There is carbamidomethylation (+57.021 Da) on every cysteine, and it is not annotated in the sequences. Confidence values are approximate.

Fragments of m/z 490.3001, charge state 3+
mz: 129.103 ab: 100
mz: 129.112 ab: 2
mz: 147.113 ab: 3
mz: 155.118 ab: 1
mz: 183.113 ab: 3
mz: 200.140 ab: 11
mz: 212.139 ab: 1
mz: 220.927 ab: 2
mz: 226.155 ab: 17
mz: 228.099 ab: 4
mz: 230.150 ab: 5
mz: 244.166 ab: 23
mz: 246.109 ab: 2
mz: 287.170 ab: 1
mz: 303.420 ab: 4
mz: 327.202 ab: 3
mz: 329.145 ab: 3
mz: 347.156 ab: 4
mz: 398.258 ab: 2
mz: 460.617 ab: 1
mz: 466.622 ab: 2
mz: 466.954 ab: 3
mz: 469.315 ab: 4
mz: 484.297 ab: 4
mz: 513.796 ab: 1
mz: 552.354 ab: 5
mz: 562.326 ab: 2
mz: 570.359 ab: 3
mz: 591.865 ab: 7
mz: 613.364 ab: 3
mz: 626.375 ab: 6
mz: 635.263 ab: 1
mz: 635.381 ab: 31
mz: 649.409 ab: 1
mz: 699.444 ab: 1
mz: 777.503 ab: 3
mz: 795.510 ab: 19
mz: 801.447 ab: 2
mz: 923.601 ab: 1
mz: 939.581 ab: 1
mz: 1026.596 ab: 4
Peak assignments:
- y1 +K, 147.113
- y2 +P, 244.166
- y4 +PK, 469.315
- y5 +T, 570.359
- y7 +PK, 795.510
- y7^2, 398.258
- y8 +K, 923.601
- y11^2 +SAT, 591.865
- y12^2 +S, 635.381
- y13^3 +K, 466.622
- b2 +AK, 200.140
- b3 +S, 287.170
- b12^2, 613.364
- y1-18, 129.103
- y2-18, 226.155
- y5-18, 552.354
- y7-18, 777.503
- y12-18^2, 626.375
- b2-17, 183.113
- p-18^3, 484.297
- internal TK-18, 212.139
- internal SSA-18, 228.099
- internal TK, 230.150
- internal SSA, 246.109
- internal TKP, 327.202
- internal SSAT, 347.156
- y13^3 isotope, 466.954
Peptide call: AKSSATKPKTPKPK [secure, 99%]
Modifications: none | Calculated mass: 1467.8773 Da | Error: +0.8 ppm | Share of listed intensity explained: 92% | Measured neutral mass: 1467.878 Da

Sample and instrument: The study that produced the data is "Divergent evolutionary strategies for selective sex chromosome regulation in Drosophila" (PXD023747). The sample derives from Drosophila virilis. Sample conditions: treatment: FLAG pull-down of MSL2vir-FLAG; extract: anti-FLAG affinity purification, on-bead tryptic digest. For digestion, trypsin was used. MS/MS on Q Exactive HF, fragmentation by HCD.